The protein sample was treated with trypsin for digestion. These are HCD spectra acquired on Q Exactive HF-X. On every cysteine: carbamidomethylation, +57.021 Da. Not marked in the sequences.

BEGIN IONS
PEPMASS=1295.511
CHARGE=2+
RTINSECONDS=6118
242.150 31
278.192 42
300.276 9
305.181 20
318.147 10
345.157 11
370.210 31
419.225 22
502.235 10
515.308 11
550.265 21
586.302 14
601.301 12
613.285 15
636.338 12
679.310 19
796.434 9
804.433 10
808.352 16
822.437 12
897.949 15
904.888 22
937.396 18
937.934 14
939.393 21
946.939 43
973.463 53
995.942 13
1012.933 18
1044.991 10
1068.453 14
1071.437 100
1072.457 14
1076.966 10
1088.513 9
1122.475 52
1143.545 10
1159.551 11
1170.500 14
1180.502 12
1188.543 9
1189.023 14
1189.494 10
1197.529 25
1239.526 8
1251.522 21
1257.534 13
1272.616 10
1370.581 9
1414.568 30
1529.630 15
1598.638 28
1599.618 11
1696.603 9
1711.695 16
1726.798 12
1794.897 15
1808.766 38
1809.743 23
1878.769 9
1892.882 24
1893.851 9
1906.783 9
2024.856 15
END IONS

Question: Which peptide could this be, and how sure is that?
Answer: LQQFS(ph)PLS(ph)DYEGQEEEMNGTK
Certainty: confident, 99%

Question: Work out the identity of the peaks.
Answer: 305.18 = y3+ | 419.23 = y4+ | 550.27 = y5+ | 679.31 = y6+ | 808.35 = y7+ | 937.40 = y8+ | 1122.48 = y10+ | 1251.52 = y11+ | 1414.57 = y12+ | 1696.60 = y14+ | 242.15 = b2+ | 370.21 = b3+ | 1598.64 = y14-H3PO4+ | 1711.70 = y15-H3PO4+ | 1808.77 = y16-H3PO4+ | 904.89 = y16-H3PO4++ | 586.30 = b5-H3PO4+ | 796.43 = b7-H3PO4+ | 1370.58 = b11-H3PO4+

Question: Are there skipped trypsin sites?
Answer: No site was missed.

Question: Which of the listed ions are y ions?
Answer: y3, y4, y5, y6, y7, y8, y10, y11, y12 and y14.

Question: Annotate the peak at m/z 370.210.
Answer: Peak at m/z 370.210, assigned b3+: the first 3 residues (LQQ), charge 1+.

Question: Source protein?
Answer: Protein TASOR (TASOR, Q9UK61), residues 629 to 649.